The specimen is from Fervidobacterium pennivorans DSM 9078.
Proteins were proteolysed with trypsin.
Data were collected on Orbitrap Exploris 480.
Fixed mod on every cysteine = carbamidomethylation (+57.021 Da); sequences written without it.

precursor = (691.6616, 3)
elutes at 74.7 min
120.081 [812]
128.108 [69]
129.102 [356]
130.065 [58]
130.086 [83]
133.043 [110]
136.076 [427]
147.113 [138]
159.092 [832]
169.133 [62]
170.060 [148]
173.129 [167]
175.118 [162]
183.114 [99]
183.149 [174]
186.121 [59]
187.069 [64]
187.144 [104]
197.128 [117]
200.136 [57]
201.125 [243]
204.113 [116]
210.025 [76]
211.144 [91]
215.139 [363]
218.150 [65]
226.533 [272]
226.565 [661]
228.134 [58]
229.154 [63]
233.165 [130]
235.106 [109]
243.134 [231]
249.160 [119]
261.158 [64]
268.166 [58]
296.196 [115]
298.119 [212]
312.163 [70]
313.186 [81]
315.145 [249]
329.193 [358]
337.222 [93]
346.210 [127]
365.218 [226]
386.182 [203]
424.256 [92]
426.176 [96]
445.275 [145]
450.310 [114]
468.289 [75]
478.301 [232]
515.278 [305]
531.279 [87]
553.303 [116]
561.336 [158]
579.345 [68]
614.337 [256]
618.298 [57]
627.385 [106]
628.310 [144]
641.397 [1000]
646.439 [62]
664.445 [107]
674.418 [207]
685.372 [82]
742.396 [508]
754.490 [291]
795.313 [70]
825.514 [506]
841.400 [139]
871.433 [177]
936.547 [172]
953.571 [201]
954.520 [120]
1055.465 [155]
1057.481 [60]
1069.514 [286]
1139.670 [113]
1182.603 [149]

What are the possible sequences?
- FLKDYSGEDFEGAVWPGR (prob. 0.99)

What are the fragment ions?
175.118 [y1]; 329.193 [y3]; 614.337 [y5]; 685.372 [y6]; 742.396 [y7]; 871.433 [y8]; 261.158 [b2]; 1055.465 [b9]; 312.163 [y3-NH3]; 233.165 [a2]; 228.134 [int(GAV)]; 120.081 [imm(F)]; 136.076 [imm(Y)]; 159.092 [imm(W)]